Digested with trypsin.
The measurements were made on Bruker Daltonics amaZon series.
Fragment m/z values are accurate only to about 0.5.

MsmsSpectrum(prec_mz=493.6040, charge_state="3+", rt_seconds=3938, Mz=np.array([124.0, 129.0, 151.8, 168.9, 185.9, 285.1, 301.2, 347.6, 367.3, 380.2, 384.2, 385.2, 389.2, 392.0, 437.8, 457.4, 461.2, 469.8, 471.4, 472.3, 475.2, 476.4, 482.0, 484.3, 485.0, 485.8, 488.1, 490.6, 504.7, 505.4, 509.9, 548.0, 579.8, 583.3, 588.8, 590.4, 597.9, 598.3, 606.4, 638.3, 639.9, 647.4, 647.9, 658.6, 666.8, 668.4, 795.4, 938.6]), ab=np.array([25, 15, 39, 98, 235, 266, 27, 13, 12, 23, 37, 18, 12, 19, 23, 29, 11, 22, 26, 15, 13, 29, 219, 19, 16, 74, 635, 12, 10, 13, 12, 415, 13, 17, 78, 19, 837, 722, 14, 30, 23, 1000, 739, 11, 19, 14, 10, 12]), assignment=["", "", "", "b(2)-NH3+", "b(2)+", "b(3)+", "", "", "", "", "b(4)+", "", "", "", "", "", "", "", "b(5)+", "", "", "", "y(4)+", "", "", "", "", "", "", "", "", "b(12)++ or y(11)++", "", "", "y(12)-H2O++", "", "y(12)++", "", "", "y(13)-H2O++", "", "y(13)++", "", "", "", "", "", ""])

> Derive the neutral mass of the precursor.
Applying (m/z − 1.00728) × 3 yields 1477.790 Da.

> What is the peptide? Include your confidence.
GQVVSAPGSITPHTK, 0.99

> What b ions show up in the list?
b2, b3, b4 and b5.

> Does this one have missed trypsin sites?
No missed sites.